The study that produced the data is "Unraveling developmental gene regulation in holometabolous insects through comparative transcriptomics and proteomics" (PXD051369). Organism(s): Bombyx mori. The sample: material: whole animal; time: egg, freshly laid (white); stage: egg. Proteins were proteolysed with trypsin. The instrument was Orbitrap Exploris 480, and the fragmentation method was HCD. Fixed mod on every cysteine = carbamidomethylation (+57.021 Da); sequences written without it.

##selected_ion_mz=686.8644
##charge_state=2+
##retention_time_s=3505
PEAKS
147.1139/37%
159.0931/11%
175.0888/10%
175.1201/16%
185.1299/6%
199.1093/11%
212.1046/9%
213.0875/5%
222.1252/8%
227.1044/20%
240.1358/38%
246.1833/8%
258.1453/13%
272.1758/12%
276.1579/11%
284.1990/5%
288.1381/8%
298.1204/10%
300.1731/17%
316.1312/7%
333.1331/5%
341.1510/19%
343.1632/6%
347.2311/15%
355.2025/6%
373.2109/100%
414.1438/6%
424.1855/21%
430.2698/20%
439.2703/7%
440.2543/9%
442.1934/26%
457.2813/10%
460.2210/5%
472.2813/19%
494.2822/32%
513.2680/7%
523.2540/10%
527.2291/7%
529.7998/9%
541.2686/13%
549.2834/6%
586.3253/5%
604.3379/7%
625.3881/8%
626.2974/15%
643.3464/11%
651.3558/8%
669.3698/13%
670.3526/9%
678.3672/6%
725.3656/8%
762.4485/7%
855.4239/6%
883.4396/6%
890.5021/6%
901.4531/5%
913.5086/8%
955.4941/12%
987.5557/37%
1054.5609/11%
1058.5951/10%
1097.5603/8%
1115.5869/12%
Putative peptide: EKW(ox)NDLVVPEK
ID confidence: 90%
PTMs: oxidation on W3 | Formula: C62H97N15O20 | Calculated monoisotopic mass: 1371.7034 Da | Error: +7.9 ppm | Bond coverage: 6 of 10 | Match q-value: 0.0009 | Neutral mass: 1371.714 Da | Stretches of unproven order: E1-K2, N4-V7
Explained peaks:
y(1)	147.1139
immonium W	159.0931
b(2)-H2O	240.1358
b(2)	258.1453
y(2)	276.1579
int NDL	343.1632
y(3)-H2O	355.2025
y(3)	373.2109
b(3)	460.2210
y(4)	472.2813
b(9)^2	549.2834
b(7)-H2O	883.4396
b(7)	901.4531
y(8)	913.5086
b(9)	1097.5603
y(9)	1115.5869